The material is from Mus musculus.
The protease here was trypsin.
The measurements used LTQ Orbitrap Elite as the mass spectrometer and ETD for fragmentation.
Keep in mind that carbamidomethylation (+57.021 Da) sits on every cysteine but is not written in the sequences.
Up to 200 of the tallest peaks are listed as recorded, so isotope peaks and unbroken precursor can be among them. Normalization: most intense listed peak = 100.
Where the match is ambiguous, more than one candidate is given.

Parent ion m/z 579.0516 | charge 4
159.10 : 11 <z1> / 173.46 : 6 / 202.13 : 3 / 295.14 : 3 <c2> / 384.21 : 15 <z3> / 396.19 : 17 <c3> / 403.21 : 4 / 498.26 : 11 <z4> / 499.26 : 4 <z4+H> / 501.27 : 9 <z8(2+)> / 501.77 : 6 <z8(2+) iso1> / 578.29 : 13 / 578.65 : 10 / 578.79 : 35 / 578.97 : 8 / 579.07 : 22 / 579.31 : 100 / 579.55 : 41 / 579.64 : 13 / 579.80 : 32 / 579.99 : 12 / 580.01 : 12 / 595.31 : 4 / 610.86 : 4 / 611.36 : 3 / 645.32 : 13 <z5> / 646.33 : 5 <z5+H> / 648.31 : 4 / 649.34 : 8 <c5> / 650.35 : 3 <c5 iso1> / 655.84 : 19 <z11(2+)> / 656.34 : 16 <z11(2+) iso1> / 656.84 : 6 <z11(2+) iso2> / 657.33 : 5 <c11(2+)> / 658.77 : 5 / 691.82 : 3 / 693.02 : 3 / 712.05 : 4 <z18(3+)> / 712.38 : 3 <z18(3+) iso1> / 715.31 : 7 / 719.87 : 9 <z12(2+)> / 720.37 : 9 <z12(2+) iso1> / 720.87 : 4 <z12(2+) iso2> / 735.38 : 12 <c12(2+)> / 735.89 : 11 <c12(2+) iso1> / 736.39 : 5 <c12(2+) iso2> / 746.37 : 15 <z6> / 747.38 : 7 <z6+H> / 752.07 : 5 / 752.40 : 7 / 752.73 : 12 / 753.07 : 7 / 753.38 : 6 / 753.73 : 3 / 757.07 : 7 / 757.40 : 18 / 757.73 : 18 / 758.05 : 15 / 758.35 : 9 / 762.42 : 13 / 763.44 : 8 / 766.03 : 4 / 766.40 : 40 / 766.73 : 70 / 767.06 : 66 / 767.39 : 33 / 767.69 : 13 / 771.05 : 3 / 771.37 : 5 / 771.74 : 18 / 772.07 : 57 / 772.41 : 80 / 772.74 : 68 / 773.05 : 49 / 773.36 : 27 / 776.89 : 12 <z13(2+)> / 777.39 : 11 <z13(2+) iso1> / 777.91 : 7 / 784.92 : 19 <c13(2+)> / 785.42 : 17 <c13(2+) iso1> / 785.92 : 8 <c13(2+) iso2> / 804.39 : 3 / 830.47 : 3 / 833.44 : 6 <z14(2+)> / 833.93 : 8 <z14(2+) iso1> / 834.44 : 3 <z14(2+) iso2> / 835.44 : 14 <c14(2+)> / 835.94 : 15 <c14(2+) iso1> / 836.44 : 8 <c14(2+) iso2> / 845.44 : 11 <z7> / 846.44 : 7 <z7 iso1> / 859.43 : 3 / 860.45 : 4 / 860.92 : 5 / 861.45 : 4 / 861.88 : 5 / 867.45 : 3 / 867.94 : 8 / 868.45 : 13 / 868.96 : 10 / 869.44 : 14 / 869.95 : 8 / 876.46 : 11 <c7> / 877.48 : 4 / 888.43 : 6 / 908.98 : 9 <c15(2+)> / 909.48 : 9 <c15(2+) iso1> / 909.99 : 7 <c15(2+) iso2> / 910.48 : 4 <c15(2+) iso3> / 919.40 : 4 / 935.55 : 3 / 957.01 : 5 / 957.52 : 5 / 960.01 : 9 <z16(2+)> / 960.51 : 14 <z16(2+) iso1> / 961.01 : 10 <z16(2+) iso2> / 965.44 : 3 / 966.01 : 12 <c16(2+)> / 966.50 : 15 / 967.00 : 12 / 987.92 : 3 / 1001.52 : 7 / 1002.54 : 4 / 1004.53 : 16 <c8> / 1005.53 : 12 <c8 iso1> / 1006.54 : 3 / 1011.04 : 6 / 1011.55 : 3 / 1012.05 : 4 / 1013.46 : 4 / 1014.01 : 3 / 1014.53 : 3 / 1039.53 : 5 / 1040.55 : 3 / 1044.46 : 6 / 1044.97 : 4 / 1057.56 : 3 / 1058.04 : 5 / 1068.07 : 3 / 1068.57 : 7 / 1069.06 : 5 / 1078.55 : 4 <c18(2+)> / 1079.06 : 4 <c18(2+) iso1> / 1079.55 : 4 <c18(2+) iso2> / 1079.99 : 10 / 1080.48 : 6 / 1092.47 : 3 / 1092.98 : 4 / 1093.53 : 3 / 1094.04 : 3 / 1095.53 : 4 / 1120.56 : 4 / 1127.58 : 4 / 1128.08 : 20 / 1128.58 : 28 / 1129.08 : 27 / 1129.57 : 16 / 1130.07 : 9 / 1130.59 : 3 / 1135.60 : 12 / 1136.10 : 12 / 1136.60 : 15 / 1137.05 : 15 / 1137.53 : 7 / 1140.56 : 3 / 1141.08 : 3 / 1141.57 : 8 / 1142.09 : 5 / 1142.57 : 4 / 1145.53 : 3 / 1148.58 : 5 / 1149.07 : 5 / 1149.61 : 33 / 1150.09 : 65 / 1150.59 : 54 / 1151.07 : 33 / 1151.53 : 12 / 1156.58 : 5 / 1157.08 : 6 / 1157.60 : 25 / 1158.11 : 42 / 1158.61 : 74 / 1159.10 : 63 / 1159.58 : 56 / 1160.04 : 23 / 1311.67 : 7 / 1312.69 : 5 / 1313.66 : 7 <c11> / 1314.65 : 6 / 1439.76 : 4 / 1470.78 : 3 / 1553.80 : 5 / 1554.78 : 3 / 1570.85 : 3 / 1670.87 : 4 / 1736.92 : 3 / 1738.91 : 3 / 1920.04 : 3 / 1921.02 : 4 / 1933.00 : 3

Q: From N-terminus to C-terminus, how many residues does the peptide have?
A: A total of 19 residues.

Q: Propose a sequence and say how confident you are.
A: YNTRPLNQDPPRVTFNQPR (very high)

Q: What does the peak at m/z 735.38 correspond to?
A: m/z: 735.38 | Ion: c12(2+) | Description: the first 12 residues (YNTRPLNQDPPR), charge 2+

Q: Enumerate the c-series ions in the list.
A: c2, c3, c5, c7, c8, c11, c12, c13, c14, c15, c16 and c18.